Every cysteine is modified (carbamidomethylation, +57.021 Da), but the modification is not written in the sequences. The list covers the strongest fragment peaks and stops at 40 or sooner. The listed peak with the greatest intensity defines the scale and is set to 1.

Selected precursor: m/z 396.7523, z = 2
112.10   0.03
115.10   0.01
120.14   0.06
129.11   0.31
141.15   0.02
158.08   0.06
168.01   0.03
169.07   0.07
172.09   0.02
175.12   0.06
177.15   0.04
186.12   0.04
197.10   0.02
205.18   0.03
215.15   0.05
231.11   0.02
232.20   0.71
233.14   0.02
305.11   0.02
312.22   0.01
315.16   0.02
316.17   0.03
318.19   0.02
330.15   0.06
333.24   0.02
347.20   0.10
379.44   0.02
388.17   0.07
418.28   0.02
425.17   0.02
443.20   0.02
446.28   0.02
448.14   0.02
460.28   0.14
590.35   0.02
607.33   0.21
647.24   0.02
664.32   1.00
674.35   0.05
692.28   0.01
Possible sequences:
- KGFLLSK: 0.99
Modifications: none; Molecular formula: C38H65N9O9; Precursor mass error: -0.6 ppm; Matched intensity: 61%; Bond coverage: 4 of 6; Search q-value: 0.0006; Order taken from the database: L5-K7
Identified fragments: 347.20 -> y3 | 460.28 -> y4 | 607.33 -> y5 | 664.32 -> y6 | 186.12 -> b2 | 446.28 -> b4 | 129.11 -> y1-H2O | 330.15 -> y3-NH3 | 168.01 -> b2-H2O | 169.07 -> b2-NH3 | 315.16 -> b3-H2O | 316.17 -> b3-NH3 | 158.08 -> a2 | 120.14 -> imm. F

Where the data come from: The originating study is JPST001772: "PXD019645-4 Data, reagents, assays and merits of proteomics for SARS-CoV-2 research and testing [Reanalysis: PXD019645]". The proteins underwent trypsin digestion. Instrument | Orbitrap Fusion Lumos. The fragment scans are low resolution (about ±0.5 m/z).